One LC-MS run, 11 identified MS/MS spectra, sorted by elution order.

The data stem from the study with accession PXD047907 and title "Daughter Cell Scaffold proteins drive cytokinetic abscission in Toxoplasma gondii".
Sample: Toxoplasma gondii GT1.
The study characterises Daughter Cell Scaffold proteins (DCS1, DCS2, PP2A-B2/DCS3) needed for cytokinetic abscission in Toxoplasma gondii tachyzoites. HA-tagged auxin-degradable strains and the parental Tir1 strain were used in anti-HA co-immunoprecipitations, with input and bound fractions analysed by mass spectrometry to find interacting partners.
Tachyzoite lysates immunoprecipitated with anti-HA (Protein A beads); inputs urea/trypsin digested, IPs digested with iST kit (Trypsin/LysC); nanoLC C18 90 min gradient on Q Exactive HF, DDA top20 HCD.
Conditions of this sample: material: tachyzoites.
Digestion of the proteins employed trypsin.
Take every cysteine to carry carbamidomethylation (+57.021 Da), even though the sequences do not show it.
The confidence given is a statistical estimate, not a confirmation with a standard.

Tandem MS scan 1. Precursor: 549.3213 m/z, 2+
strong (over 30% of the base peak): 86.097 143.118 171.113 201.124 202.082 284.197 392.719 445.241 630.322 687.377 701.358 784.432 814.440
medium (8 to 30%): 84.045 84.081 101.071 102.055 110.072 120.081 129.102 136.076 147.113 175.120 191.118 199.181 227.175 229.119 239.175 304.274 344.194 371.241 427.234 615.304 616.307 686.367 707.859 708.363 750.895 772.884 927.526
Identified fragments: 84.045 is Q-NH3 immonium; 84.081 is K-NH3 immonium; 86.097 is L/I immonium; 101.071 is Q immonium; 129.102 is y_1-H2O; 143.118 is a_2; 147.113 is y_1; 171.113 is b_2; 199.181 is int(LL-CO); 202.082 is int(GSG); 227.175 is int(LL); 284.197 is b_3; 427.234 is y_5-H2O; 445.241 is y_5; 630.322 is y_7; 701.358 is y_8; 814.440 is y_9; 927.526 is y_10
ID: AVLLAGQPGSGK (0.99)
Elemental formula: C48H84N14O15
Precursor mass error: +3.6 ppm
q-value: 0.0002

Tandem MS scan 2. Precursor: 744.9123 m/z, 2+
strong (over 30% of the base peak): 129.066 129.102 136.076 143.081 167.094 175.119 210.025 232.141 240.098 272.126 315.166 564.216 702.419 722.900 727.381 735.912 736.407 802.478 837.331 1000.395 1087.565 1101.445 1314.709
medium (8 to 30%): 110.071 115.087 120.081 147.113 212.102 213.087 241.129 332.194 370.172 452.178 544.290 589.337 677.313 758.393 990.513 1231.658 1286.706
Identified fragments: 175.119 is y_1; 241.129 is b_2-NH3; 370.172 is b_3-NH3; 735.912 is parent-H2O^2; 736.407 is parent-NH3^2; 758.393 is b_7; 802.478 is y_8; 1231.658 is y_12; 1286.706 is a_13; 1314.709 is b_13
ID: TRESNVATAVTALR (0.90)
Elemental formula: C61H109N21O22
Precursor mass error: +3.0 ppm
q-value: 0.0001

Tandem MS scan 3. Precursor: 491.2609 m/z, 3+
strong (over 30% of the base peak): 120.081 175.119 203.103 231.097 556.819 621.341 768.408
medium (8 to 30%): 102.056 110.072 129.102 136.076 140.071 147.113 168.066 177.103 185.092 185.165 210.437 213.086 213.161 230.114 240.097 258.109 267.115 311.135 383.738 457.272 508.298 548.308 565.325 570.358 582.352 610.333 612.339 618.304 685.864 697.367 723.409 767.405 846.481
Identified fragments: 102.056 is E immonium; 120.081 is F immonium; 175.119 is y_1; 203.103 is a_2; 213.086 is b_2-H2O; 230.114 is int(EQ-CO); 231.097 is b_2; 240.097 is int(EQ-H2O); 258.109 is int(EQ); 383.738 is y_7^2; 457.272 is y_8^2; 508.298 is y_4-NH3; 548.308 is y_10-NH3^2; 556.819 is y_10^2; 565.325 is y_5-NH3; 582.352 is y_5; 612.339 is y_11-H2O^2; 621.341 is y_11^2; 685.864 is y_12^2
ID: TEEQAFALGPPRR (0.99)
Elemental formula: C64H102N20O20
Precursor mass error: +2.0 ppm
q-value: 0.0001

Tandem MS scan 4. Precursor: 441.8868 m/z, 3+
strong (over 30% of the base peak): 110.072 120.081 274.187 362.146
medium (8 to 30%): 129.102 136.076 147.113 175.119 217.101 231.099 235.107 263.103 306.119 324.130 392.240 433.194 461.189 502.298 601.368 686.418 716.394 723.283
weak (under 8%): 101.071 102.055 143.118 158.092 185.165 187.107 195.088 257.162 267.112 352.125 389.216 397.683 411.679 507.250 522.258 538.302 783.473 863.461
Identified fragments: 102.055 is E immonium; 110.072 is H immonium; 120.081 is F immonium; 158.092 is y_1-NH3; 175.119 is y_1; 195.088 is b_2; 231.099 is b_4^2; 235.107 is int(FD-CO); 257.162 is y_2-NH3; 263.103 is int(FD); 274.187 is y_2; 306.119 is b_3-H2O; 324.130 is b_3; 362.146 is b_6^2; 389.216 is y_3; 411.679 is b_7^2; 433.194 is a_4; 461.189 is b_4; 502.298 is y_4; 601.368 is y_5; 716.394 is y_6; 723.283 is b_6; 863.461 is y_7
ID: HGEHFDVLDVR (0.99)
Elemental formula: C58H86N18O18
Precursor mass error: +1.4 ppm
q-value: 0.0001

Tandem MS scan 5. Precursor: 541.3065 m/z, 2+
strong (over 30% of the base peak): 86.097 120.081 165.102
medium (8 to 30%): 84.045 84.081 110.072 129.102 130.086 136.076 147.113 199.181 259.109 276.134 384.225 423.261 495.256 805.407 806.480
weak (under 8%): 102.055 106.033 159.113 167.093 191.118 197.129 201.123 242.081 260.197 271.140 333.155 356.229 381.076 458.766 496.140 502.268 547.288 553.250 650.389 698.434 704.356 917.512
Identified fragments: 84.045 is Q-NH3 immonium; 84.081 is K-NH3 immonium; 86.097 is L/I immonium; 120.081 is F immonium; 129.102 is y_1-H2O; 130.086 is y_1-NH3; 136.076 is Y immonium; 147.113 is y_1; 259.109 is b_2-NH3; 260.197 is y_2; 271.140 is int(GVN); 276.134 is b_2; 333.155 is b_3; 384.225 is int(GVNL); 423.261 is y_3; 650.389 is y_5; 806.480 is y_7; 917.512 is y_8-NH3
ID: FQGVNLYIK (0.99)
Elemental formula: C52H80N12O13
Precursor mass error: +1.5 ppm
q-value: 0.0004

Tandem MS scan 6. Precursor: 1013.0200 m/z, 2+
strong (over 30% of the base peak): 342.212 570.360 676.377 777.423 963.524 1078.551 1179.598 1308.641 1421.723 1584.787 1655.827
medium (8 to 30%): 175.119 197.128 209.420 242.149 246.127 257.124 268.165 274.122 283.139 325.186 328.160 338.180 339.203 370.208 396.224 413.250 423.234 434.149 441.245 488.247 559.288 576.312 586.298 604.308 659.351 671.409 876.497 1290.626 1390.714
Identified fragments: 175.119 is y_1; 242.149 is int(QL); 257.124 is b_4; 338.180 is y_2; 339.203 is int(PQL); 342.212 is a_5; 370.208 is b_5; 413.250 is a_6; 423.234 is b_6-H2O; 441.245 is b_6; 576.312 is a_7; 586.298 is b_7-H2O; 604.308 is b_7; 659.351 is y_5-NH3; 676.377 is y_5; 777.423 is y_6; 876.497 is y_7; 963.524 is y_8; 1078.551 is y_9; 1179.598 is y_10; 1290.626 is y_11-H2O; 1308.641 is y_11; 1421.723 is y_12; 1584.787 is y_13; 1655.827 is y_14
ID: AGAGLAYLETDSVTPQLYR (0.99)
Elemental formula: C90H141N23O30
Precursor mass error: +2.0 ppm
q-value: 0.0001

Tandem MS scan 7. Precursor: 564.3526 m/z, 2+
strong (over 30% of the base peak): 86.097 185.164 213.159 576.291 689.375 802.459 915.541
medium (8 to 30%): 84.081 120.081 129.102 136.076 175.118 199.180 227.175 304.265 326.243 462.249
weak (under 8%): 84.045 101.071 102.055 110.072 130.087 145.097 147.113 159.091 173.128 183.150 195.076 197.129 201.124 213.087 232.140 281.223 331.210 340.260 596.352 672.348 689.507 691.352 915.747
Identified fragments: 86.097 is L/I immonium; 175.118 is y_1; 185.164 is a_2; 199.180 is int(LL-CO); 213.159 is b_2; 227.175 is int(LL); 232.140 is y_2; 326.243 is b_3; 331.210 is y_3; 340.260 is int(LLL); 462.249 is y_4; 576.291 is y_5; 672.348 is y_6-NH3; 689.375 is y_6; 802.459 is y_7; 915.541 is y_8
ID: VLLLLNMVGR (0.99)
Elemental formula: C51H94N14O12S
Precursor mass error: +0.9 ppm
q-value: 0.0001

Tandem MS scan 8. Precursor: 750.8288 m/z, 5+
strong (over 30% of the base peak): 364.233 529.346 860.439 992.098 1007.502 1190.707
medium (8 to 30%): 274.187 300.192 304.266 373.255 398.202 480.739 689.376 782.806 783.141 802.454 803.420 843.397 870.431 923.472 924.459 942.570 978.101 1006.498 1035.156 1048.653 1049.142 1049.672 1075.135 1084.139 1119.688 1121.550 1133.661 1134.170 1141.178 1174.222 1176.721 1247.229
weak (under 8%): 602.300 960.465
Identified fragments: 274.187 is y_2; 364.233 is b_3; 373.255 is y_3; 398.202 is int(PSVN); 529.346 is y_5; 602.300 is y_11-NH3^2; 689.376 is y_6; 782.806 is b_22^3; 783.141 is b_22^3 isotope; 803.420 is y_7; 860.439 is y_8; 923.472 is y_18^2; 1007.502 is y_9; 1121.550 is y_10
ID: LHLPIGLFIRPLAPIRPGSPTVPSVNFGNCGVVVR (0.90)
Elemental formula: C173H281N49O42S
Precursor mass error: -0.1 ppm
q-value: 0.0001

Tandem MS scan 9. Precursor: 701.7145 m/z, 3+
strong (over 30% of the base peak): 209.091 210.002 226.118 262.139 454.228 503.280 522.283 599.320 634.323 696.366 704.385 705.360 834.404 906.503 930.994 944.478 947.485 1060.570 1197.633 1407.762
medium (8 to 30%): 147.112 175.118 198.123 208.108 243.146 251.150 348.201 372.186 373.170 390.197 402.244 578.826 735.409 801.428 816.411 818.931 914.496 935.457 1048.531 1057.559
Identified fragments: 147.112 is y_1; 226.118 is b_2-NH3; 243.146 is b_2; 262.139 is y_2; 348.201 is int(PLH); 372.186 is y_3-H2O; 373.170 is y_3-NH3; 390.197 is y_3; 454.228 is int(PQLD); 503.280 is y_4; 522.283 is b_9^2; 578.826 is b_10^2; 599.320 is y_10^2; 634.323 is y_5; 696.366 is b_6; 704.385 is y_12^2; 705.360 is y_6; 735.409 is b_13^2; 834.404 is y_7; 906.503 is b_8; 930.994 is y_16^2; 947.485 is y_8; 1060.570 is y_9; 1197.633 is y_10; 1407.762 is y_12
ID: KNPQLDPLHLLEAMLQDK (0.99)
Elemental formula: C93H155N25O28S
Precursor mass error: +1.1 ppm
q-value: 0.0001
Probably co-isolated: LHDQELAQLLQDALDINR (3+, m/z 702.37): 175.118 is y_1; 251.150 is b_2; 402.244 is y_3; 935.457 is b_8; 944.478 is y_8; 1057.559 is y_9

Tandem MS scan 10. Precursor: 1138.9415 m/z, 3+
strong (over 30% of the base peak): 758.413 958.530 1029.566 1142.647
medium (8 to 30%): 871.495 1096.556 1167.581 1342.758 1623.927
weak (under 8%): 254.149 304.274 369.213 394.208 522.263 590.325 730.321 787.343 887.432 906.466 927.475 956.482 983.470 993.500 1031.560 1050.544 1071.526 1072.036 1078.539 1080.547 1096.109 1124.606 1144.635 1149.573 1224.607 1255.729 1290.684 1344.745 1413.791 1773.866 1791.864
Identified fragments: 254.149 is int(GPV); 369.213 is int(SPLA); 394.208 is int(PPAGA); 590.325 is y_6; 730.321 is b_6; 758.413 is y_8; 787.343 is b_7; 871.495 is y_9; 887.432 is b_19-H2O^2; 958.530 is y_10; 983.470 is b_9; 1029.566 is y_11; 1071.526 is b_23-H2O^2; 1072.036 is b_23-NH3^2; 1078.539 is b_10-H2O; 1080.547 is b_23^2; 1096.109 is y_24^2; 1096.556 is b_10; 1124.606 is y_25^2; 1142.647 is y_12; 1149.573 is b_11-H2O; 1167.581 is b_11; 1224.607 is b_12; 1255.729 is y_13; 1342.758 is y_14; 1413.791 is y_15; 1623.927 is y_17; 1773.866 is b_19-H2O; 1791.864 is b_19
ID: EKDDELGPVIAGPPAGASSPLASLLASLPASASLGR (0.90)
Elemental formula: C149H248N40O51
Precursor mass error: -0.5 ppm
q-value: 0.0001

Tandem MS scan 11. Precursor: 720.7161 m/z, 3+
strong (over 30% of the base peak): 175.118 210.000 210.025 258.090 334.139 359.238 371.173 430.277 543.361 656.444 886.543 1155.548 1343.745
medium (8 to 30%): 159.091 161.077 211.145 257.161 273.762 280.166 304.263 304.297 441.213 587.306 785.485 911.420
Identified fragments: 175.118 is y_1; 211.145 is int(LP); 258.090 is int(PC); 334.139 is b_3; 359.238 is y_3; 371.173 is int(LPC); 430.277 is y_4; 543.361 is y_5; 656.444 is y_6; 785.485 is y_7; 886.543 is y_8; 1343.745 is y_13
ID: ADFLPCLPSTTATELLAALR (0.90)
Elemental formula: C96H158N24O30S
Precursor mass error: -1.5 ppm
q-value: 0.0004